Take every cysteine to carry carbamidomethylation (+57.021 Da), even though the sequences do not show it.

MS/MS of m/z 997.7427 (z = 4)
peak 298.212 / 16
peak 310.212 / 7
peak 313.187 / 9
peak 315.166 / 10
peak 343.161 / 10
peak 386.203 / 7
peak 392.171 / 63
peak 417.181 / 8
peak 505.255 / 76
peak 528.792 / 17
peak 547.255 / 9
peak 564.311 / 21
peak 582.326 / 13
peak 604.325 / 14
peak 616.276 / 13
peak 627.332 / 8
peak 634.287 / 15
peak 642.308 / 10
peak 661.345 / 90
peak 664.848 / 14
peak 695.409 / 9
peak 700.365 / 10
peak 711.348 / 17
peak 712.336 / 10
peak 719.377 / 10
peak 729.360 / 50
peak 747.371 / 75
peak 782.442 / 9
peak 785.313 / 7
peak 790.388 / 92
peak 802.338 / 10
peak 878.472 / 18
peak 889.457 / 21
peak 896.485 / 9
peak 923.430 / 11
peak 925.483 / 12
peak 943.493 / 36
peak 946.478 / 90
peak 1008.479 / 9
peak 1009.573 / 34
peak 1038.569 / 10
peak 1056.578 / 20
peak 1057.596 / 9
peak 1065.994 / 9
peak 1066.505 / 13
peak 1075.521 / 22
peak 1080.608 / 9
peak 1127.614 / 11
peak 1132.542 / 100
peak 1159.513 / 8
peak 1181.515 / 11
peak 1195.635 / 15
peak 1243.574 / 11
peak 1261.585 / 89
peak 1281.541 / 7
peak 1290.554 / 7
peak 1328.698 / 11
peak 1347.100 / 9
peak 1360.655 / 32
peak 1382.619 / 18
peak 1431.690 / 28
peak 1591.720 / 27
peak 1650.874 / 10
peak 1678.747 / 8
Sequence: LAQSM[Oxidation]SIPVIASGGLSNLADIDNLCAVEGEGVEGVICGR
Estimated confidence: very high
PTMs: oxidation on M5
Elemental formula: C166H279N47O60S3
Calculated monoisotopic mass: 3986.9388 Da
Error: +0.7 ppm
Explained intensity: 73%
Cleavages seen: 21 of 38
Stretches of unproven order: L1-Q3, S4-M5, P8-V9, S12-G14, L15-L24, C37-R39
Assigned peaks: {"y3": 392.171, "y4": 505.255, "y5": 604.325, "y6": 661.345, "y7": 790.388, "y8": 889.457, "y9": 946.478, "y10": 1075.521, "y11": 1132.542, "y12": 1261.585, "y13": 1360.655, "y14": 1431.690, "y15": 1591.720, "b3": 313.187, "b5": 547.255, "b6": 634.287, "b7": 747.371, "b9": 943.493, "b10": 1056.578, "b11": 1127.614, "b14": 1328.698, "y12-H2O": 1243.574, "b6-H2O": 616.276, "b7-H2O": 729.360, "b9-H2O": 925.483, "b10-H2O": 1038.569, "a7": 719.377, "internal-IPV": 310.212, "internal-LSN": 315.166, "internal-IDN": 343.161, "internal-SNLA": 386.203}

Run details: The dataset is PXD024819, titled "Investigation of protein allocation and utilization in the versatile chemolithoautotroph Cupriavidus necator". The sample analysed here came from Cupriavidus necator H16. Recorded for this sample: strain: H16 (DSM 428); genome: GCA_000009285.2; material: whole cells; setting: chemostat steady state; medium: minimal medium, ammonium limitation (fructose carbon source); dilution rate: 0.25 per hour. Digest: trypsin. Acquisition: HCD on Q Exactive HF.